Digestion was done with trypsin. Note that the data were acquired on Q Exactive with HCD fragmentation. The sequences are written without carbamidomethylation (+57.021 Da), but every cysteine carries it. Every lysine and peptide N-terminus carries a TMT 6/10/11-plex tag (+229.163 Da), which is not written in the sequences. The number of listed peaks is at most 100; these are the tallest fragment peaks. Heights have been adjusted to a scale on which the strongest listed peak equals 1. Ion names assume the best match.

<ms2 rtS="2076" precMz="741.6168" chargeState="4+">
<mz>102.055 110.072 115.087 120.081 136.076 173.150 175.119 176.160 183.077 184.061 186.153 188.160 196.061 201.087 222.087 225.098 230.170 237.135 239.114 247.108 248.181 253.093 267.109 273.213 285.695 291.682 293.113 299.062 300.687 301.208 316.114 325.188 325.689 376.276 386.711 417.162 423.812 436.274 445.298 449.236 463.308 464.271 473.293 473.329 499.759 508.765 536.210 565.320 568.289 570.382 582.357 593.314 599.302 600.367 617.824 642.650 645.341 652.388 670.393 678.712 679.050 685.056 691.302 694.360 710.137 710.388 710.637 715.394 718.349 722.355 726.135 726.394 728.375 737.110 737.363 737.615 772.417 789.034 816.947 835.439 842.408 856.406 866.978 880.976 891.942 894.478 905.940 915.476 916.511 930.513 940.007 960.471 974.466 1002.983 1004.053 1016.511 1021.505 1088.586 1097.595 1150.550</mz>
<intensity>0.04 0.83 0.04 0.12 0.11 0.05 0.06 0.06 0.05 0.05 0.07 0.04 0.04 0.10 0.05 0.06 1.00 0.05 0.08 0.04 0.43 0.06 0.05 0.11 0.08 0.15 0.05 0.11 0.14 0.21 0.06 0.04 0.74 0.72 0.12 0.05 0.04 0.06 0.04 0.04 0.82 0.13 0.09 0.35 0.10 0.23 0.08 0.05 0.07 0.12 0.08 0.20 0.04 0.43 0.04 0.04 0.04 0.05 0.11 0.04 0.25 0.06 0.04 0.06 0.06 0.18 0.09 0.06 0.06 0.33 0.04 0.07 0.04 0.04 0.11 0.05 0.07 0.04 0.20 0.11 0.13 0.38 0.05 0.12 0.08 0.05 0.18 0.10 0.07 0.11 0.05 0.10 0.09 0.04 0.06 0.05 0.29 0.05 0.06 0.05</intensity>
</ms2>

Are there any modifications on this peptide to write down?
Yes, it is modified: methylation on E16.

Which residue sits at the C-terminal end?
That is lysine (K).

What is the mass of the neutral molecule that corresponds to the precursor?
Evaluating 4 × (m/z − 1.00728) gives 2962.438 Da.

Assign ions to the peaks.
y1 +K 376.276, y2 +S 463.308, y3 +H 600.367, y3^2 300.687, y4 +D 715.394, y5 +G 772.417, y5^2 386.711, y6 +E(+14.02) 915.476, y7^2 +T 508.765, b1 +A 301.208, b2 +Y 464.271, b3 +E 593.314, b4 +E 722.355, b5 +I 835.439, b7 +AD 1021.505, b8 +E 1150.550, b10^2 +ER 718.349, b12^2 +FE 856.406, b13^2 +V 905.940, b14^2 +H 974.466, y2-18 445.298, y3-18 582.357, y3-18^2 291.682, y6-18^2 449.236, y7-18^2 499.759, y8-18^2 568.289, y9-18^2 617.824, a1 273.213, a2 436.274, a3 565.320, a4 694.360, precursor-18^4 737.110, precursor-17^4 737.363, int(E(+14.02)G-18) 183.077, int(E(+14.02)G) 201.087, int(HS) 225.098, int(VH) 237.135, int(HT) 239.114, int(DH) 253.093, int(YE) 293.113, int(ADE) 316.114, int(TE(+14.02)GD) 417.162, imm. E 102.055, imm. H 110.072, imm. F 120.081, imm. Y 136.076, cleaved tag 230.170, precursor-17^4 isotope 737.615

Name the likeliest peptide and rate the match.
AYEEIADEERFEVHTE(+14.02)GDHSK, probability 90%